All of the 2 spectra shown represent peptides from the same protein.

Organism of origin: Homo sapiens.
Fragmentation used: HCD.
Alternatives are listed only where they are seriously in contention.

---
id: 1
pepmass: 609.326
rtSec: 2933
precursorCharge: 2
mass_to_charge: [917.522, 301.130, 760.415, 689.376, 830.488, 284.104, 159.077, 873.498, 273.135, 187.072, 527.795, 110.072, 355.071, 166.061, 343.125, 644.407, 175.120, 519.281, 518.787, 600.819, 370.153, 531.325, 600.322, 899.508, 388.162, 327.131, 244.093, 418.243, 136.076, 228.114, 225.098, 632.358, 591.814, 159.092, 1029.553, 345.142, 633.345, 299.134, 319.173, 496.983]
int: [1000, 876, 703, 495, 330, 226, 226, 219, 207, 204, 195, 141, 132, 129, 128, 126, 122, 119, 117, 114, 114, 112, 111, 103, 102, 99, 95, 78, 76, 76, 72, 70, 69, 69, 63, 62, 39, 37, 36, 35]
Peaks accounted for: 917.522 [y8] | 301.130 [b2] | 830.488 [y7] | 273.135 [a2] | 527.795 [y9^2] | 110.072 [imm H] | 644.407 [y6] | 175.120 [y1] | 519.281 [y9-NH3^2] | 518.787 [y9-H2O^2] | 600.819 [prec-H2O^2+i] | 370.153 [b3-H2O] | 531.325 [y5] | 600.322 [prec-H2O^2] | 899.508 [y8-H2O] | 388.162 [b3] | 418.243 [y4] | 136.076 [imm Y] | 225.098 [HS internal] | 159.092 [imm W] | 319.173 [y3]
Top candidate: YHSWLLVGSR
Confidence: 99%
Alternative assignments: none close

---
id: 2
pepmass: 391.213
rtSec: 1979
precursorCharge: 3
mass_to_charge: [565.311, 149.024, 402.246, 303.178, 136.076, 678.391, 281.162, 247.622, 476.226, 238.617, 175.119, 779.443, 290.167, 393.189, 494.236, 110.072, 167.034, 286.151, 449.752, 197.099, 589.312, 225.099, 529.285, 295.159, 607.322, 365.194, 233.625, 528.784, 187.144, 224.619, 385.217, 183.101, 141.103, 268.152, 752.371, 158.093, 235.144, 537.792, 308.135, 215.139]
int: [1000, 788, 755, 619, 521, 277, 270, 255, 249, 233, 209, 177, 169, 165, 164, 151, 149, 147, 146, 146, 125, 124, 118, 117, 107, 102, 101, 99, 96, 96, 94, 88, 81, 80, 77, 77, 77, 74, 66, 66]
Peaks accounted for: 565.311 [y5] | 402.246 [y4] | 303.178 [y3] | 136.076 [imm Y] | 678.391 [y6] | 247.622 [b5^2] | 476.226 [b5-H2O] | 238.617 [b5-H2O^2] | 175.119 [y1] | 779.443 [y7] | 393.189 [b4] | 494.236 [b5] | 110.072 [imm H] | 286.151 [y3-NH3] | 449.752 [y8-H2O^2] | 197.099 [b4^2] | 589.312 [b6-H2O] | 225.099 [SH internal] | 529.285 [y10-H2O^2+i] | 295.159 [b6-H2O^2] | 607.322 [b6] | 365.194 [a4] | 528.784 [y10-H2O^2] | 187.144 [TL-CO internal] | 385.217 [y4-NH3] | 141.103 [a2] | 752.371 [b7-H2O] | 158.093 [y1-NH3] | 537.792 [y10^2] | 215.139 [TL internal]
Top candidate: PASHTLYVGAR
Confidence: 99%
Alternative assignments: none close

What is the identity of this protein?
Semaphorin-4F (SEMA4F, O95754).

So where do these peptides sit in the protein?
PASHTLYVGAR (72-82), YHSWLLVGSR (493-502).

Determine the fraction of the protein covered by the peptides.
21 out of 770 residues (3%).